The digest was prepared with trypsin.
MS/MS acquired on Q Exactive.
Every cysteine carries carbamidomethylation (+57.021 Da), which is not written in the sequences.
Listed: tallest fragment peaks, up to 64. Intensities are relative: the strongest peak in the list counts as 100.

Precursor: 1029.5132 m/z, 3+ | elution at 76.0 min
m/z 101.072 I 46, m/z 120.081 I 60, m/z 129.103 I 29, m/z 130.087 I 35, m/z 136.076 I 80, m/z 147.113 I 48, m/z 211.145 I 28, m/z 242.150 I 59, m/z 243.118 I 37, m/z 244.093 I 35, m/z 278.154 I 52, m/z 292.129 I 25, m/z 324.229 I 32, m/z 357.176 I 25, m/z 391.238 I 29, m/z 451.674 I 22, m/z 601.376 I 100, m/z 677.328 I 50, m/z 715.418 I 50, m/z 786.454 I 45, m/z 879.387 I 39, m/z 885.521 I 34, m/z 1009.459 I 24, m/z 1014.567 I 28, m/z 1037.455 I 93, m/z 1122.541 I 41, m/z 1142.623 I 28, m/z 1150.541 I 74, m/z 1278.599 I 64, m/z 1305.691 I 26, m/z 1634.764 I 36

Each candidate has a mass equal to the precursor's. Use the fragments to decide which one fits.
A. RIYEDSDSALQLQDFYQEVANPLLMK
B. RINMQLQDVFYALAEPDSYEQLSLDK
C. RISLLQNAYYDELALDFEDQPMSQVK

Answer: A
Matching the b and y ions to the spectrum gives 16 for A, 1 for B and 1 for C.

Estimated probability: 0.99
Annotation:
101.072  Q immonium
120.081  F immonium
129.103  y1-H2O
130.087  y1-NH3
136.076  Y immonium
147.113  y1
211.145  internal PL
242.150  internal LQ
244.093  internal QD
278.154  y2
292.129  internal YQ
324.229  internal PLL
357.176  internal LQD
391.238  y3
601.376  y5
677.328  b5
715.418  y6
786.454  y7
879.387  b7
885.521  y8
1009.459  a9
1014.567  y9
1037.455  b9
1122.541  a10
1142.623  y10
1150.541  b10
1278.599  b11
1305.691  y11
1634.764  b14